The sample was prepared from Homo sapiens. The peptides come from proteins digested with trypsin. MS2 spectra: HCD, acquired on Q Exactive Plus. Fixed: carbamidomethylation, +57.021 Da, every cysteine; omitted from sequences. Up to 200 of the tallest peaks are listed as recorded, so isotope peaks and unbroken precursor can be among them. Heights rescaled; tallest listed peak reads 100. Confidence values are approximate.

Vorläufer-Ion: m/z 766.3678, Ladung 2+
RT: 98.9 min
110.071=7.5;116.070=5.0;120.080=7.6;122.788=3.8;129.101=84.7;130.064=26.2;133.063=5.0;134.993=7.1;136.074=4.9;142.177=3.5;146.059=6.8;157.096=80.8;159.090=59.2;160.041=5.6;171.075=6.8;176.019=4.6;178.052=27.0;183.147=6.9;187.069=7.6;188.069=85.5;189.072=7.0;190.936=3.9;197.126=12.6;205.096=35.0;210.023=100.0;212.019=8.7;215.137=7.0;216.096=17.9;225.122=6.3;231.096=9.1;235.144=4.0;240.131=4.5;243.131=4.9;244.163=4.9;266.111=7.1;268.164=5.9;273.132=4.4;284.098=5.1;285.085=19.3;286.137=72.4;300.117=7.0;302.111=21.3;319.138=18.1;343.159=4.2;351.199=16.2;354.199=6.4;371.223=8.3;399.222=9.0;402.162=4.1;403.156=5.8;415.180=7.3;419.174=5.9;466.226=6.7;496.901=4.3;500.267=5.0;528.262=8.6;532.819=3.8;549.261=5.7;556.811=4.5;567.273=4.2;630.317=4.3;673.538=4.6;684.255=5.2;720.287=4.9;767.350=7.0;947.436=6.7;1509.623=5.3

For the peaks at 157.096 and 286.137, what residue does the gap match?
The difference is 129.041, which corresponds to glutamate (E), residue mass 129.043.

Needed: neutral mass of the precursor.
From (m/z − 1.00728) × 2 we get 1530.721 Da.

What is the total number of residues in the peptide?
The peptide is 14 residues long.

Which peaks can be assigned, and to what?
{"205.096": "y1", "319.138": "y2", "947.436": "y8", "157.096": "b2", "286.137": "b3", "399.222": "b4", "528.262": "b5", "302.111": "y2-NH3", "403.156": "y3-NH3", "567.273": "b6-H2O", "129.101": "a2", "371.223": "a4", "500.267": "a5", "187.069": "int EG", "215.137": "int EI-CO", "216.096": "int TN", "225.122": "int EI-H2O", "231.096": "int TE", "243.131": "int EI", "268.164": "int GPL", "419.174": "int STET", "159.090": "Imm-W"}

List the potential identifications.
GVEIEGPLSTETNW (almost certain, 99%)

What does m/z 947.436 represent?
The m/z 947.436 peak is y8, meaning the last 8 residues (PLSTETNW), charge 1+.